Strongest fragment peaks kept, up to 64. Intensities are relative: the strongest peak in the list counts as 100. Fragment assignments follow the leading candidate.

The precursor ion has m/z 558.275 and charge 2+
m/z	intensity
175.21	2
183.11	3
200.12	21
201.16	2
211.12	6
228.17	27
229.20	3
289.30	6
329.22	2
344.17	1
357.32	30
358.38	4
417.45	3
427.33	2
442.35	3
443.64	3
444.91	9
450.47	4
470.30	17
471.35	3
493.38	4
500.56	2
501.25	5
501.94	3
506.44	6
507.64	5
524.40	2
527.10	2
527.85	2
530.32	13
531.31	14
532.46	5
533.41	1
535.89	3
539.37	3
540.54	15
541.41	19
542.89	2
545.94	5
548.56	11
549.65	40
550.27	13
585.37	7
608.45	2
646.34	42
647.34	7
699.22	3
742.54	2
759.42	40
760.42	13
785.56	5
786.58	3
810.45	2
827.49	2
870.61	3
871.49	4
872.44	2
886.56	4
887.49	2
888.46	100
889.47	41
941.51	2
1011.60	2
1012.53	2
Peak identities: 175.21 y1 +R, 289.30 y2 +N, 531.31 y4 +NQ, 646.34 y5 +D, 759.42 y6 +I, 888.46 y7 +E, 444.91 y7++, 228.17 b2 +NI, 357.32 b3 +E, 470.30 b4 +I, 585.37 b5 +D, 827.49 b7 +NQ, 941.51 b8 +N, 871.49 y7-NH3, 211.12 b2-NH3, 810.45 b7-NH3, 200.12 a2, 329.22 a3, 442.35 a4, 549.65 prec-H2O++, 358.38 b3 isotope, 471.35 b4 isotope, 532.46 y4 isotope, 647.34 y5 isotope, 760.42 y6 isotope, 872.44 y7-NH3 isotope, 889.47 y7 isotope
First choice: NIEIDNQNR 99%
Formula: C44H74N16O18
Share of listed intensity explained: 73%
Bond coverage: 6 of 8
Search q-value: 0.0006
Neutral mass: 1114.535 Da
Order not shown by the fragments: N1-I2, N6-Q7

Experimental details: The study's record names Bathymodiolus thermophilus and Bathymodiolus azoricus. Sample details: material: gill tissue. Protease: trypsin. Low-resolution MS/MS; allow 0.5 m/z on fragment masses.